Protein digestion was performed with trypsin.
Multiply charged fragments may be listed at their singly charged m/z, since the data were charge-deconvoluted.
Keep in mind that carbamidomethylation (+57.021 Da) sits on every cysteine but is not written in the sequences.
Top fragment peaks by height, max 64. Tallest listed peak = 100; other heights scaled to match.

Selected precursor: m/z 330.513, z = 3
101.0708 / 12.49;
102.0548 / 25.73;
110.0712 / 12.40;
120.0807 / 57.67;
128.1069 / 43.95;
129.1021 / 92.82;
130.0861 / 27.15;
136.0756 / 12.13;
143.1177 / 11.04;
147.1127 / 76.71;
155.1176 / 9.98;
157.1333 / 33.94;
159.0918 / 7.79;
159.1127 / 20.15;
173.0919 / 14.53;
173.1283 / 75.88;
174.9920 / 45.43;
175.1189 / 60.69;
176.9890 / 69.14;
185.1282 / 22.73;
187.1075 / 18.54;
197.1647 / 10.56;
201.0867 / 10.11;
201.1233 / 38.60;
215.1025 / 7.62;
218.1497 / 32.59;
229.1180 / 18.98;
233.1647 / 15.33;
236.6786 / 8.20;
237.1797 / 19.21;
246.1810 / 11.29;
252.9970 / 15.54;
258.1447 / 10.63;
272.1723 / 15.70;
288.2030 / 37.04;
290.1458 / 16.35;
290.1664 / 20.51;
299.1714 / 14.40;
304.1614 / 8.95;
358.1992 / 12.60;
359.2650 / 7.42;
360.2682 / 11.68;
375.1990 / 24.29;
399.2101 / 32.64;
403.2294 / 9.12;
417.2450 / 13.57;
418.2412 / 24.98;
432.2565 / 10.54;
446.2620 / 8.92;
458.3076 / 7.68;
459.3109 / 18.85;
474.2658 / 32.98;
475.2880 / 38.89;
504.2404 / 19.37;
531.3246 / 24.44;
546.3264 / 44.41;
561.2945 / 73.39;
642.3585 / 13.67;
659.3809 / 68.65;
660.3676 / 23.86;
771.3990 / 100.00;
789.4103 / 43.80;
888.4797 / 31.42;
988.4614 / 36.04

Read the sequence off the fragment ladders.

In neutral form, the 3+ precursor at m/z 330.513 has a mass of 988.517 Da.

y ladder from the C-terminus, baseline water + proton = 19.018:
y1 175.1189: +156.1011 = R
y2 290.1458: +115.0269 = D
y3 418.2412: +128.0954 = K
y4 531.3246: +113.0834 = L/I
y5 660.3676: +129.0430 = E
y6 789.4103: +129.0427 = E
y7 888.4797: +99.0694 = V
MH+ exceeds the last y ion by 101.04, corresponding to T

Peptide match TVEELKDR; calc. mass 988.519 Da. Caveat: nothing in these steps tells L from I.

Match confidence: 0.99
Fragment ions:
771.3990 → y6-H2O
173.1283 → a2
175.1189 → y1
789.4103 → y6
201.1233 → b2
399.2101 → b7-H2O++
888.4797 → y7
102.0548 → imm(E)
418.2412 → y3
531.3246 → y4
660.3676 → y5
290.1458 → y2
642.3585 → y5-H2O